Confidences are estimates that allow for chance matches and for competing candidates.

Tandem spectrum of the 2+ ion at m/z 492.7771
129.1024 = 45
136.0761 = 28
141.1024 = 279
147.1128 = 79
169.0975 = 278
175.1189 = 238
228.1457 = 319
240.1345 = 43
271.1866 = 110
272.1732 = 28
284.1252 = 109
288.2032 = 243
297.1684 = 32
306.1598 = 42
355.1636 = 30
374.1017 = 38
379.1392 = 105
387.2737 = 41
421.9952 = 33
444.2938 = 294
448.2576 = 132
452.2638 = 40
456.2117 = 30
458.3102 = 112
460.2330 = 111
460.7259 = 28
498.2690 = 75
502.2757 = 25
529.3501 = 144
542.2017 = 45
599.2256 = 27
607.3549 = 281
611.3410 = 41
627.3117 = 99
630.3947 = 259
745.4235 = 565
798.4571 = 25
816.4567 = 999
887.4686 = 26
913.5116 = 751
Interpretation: APADTAAVLR
Confidence in the match: 99%
Modifications: none; Chemical formula: C42H73N13O14; Theoretical neutral mass: 983.5400 Da; Protein match: TATA element modulatory factor (LOC113498367, A0A7E5W0R4); Location: 864-873; Taxon: Trichoplusia ni; Observed mass: 983.540 Da
Explained peaks:
y8: 816.4567
y9: 913.5116
y7: 745.4235
a2: 141.1024
b2: 169.0975
y6: 630.3947
y2: 288.2032
y1: 175.1189
y5: 529.3501
y9-H2O++: 448.2576
y4: 458.3102
internal-PAD: 284.1252
b3: 240.1345
y3: 387.2737
b4: 355.1636
b5: 456.2117
y8-H2O: 798.4571

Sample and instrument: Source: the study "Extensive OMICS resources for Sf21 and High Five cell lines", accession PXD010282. Organisms in this study: Spodoptera frugiperda and Trichoplusia ni. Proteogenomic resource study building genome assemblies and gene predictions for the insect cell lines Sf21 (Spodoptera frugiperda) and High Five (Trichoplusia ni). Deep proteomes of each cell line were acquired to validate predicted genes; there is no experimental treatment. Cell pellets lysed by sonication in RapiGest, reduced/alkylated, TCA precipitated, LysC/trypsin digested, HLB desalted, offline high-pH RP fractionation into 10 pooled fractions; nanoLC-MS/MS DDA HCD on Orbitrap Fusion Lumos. Experimental condition: strain: High Five; material: cells; extract: tryptic peptides, high pH reversed-phase prefractionated; method: MaxQuant Andromeda peak list, HCD FTMS. The digest was prepared with trypsin. Note that fragments of known charge are reported as if singly charged.